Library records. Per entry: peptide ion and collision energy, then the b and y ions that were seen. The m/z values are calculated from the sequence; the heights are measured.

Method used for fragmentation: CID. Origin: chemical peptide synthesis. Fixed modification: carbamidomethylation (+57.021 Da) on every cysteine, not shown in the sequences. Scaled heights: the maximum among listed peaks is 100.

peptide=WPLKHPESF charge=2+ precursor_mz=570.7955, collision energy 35
975.505 (2) b8
954.504 (27) y8
888.473 (20) b7
857.452 (37) y7
759.430 (2) b6
744.367 (16) y6
662.377 (14) b5
616.273 (16) y5
525.318 (30) b4
488.256 (74) b8^2
479.214 (100) y4
477.756 (74) y8^2
444.740 (69) b7^2
429.229 (11) y7^2
397.223 (15) b3
382.161 (2) y3
380.219 (3) b6^2
308.640 (2) y5^2
284.139 (9) b2
253.118 (28) y2
166.086 (5) y1

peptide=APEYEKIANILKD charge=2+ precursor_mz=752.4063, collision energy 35
1335.715 (10) y11
1242.673 (100) b11
1206.673 (26) y10
1129.589 (67) b10
1043.609 (45) y9
1016.505 (19) b9
914.567 (36) y8
902.462 (29) b8
831.425 (26) b7
786.472 (29) y7
718.341 (31) b6
716.888 (50) y12^2
685.888 (43) b12^2
673.388 (38) y6
668.361 (31) y11^2
621.840 (14) b11^2
603.840 (24) y10^2
602.351 (21) y5
590.246 (24) b5
565.298 (10) b10^2
508.756 (7) b9^2
488.308 (10) y4
461.203 (12) b4
457.787 (5) y8^2
451.735 (2) b8^2
416.216 (5) b7^2
375.224 (19) y3
298.140 (7) b3
262.140 (19) y2

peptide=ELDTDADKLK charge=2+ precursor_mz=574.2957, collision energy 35
1018.542 (1) y9
1001.479 (26) b9
905.457 (100) y8
888.395 (9) b8
790.430 (64) y7
760.300 (27) b7
689.383 (43) y6
645.273 (3) b6
509.774 (49) y9^2
503.319 (12) y4
501.243 (4) b9^2
459.209 (4) b4
453.232 (64) y8^2
444.701 (2) b8^2
395.719 (58) y7^2
388.292 (60) y3
358.161 (6) b3
287.682 (3) y5^2
260.197 (16) y2
243.134 (11) b2

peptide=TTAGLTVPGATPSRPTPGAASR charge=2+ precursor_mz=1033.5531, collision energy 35
1891.987 (36) b21
1605.859 (18) b17
1508.807 (18) b16
1422.745 (55) y15
1310.706 (45) b14
1096.586 (18) y11
970.520 (9) b11
932.505 (27) y20^2
896.987 (27) y19^2
868.476 (9) y18^2
811.934 (18) y17^2
761.410 (36) y16^2
756.400 (100) y8
711.876 (91) y15^2
558.299 (27) y6
548.797 (18) y11^2

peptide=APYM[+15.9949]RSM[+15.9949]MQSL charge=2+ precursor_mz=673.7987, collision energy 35
1178.500 (15) y9
1128.464 (13) b9
1015.437 (17) y8
1000.405 (41) b8
869.364 (14) b7
868.402 (15) y7
722.329 (11) b6
712.300 (4) y6
638.280 (52) y10^2
635.297 (18) b5
625.268 (10) y5
608.251 (100) b10^2
589.754 (27) y9^2
564.735 (100) b9^2
508.222 (5) y8^2
500.706 (13) b8^2
479.196 (10) b4
478.233 (4) y4
435.186 (2) b7^2
434.704 (3) y7^2
347.193 (12) y3
332.160 (5) b3
219.134 (4) y2

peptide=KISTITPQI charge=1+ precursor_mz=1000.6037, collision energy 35
872.509 (2) y8
869.509 (22) b8
759.425 (5) y7
741.451 (6) b7
644.398 (100) b6
543.350 (18) b5
458.261 (19) y4
430.266 (5) b4
357.213 (19) y3

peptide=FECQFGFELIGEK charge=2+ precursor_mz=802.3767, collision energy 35
1457.641 (8) b12
1328.598 (10) b11
1327.635 (20) y11
1271.577 (30) b10
1167.604 (26) y10
1158.492 (13) b9
1045.408 (7) b8
1039.546 (67) y9
916.366 (9) b7
892.477 (96) y8
835.456 (16) y7
769.297 (10) b6
728.842 (3) y12^2
712.276 (29) b5
688.388 (28) y6
664.321 (100) y11^2
584.306 (2) y10^2
565.208 (11) b4
559.345 (14) y5
520.277 (1) y9^2
446.261 (15) y4
437.149 (15) b3
418.232 (2) y7^2
333.177 (29) y3
277.118 (7) b2
276.155 (2) y2

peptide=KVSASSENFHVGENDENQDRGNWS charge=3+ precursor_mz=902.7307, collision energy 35
1756.727 (1) y15
1619.668 (5) y14
1520.600 (21) y13
1463.578 (2) y12
1334.536 (7) y11
1289.545 (47) y23^2
1243.607 (2) b12
1240.011 (100) y22^2
1220.493 (5) y10
1208.031 (15) b22^2
1196.495 (13) y21^2
1186.585 (4) b11
1160.976 (21) y20^2
1151.010 (3) b21^2
1122.499 (5) b20^2
1117.460 (12) y19^2
1105.466 (16) y9
1087.517 (13) b10
1073.944 (2) y18^2
1044.449 (14) b19^2
1009.423 (8) y17^2
986.935 (5) b18^2
976.423 (9) y8
952.401 (5) y16^2
950.458 (12) b9
922.906 (3) b17^2
878.867 (13) y15^2
865.884 (11) b16^2
862.380 (20) y7
810.338 (7) y14^2
803.389 (5) b8
801.363 (23) b15^2
743.850 (4) b14^2
734.322 (6) y6
689.346 (3) b7
686.828 (9) b13^2
622.307 (2) b12^2
619.295 (14) y5
593.796 (16) b11^2
544.262 (16) b10^2
473.272 (1) b5
386.240 (1) b4

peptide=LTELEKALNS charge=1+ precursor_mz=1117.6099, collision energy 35
1012.567 (74) b9
1004.526 (2) y9
903.478 (4) y8
898.524 (100) b8
785.440 (56) b7
774.436 (6) y7
714.403 (11) b6
661.352 (4) y6
586.308 (15) b5
532.309 (9) y5
457.266 (2) b4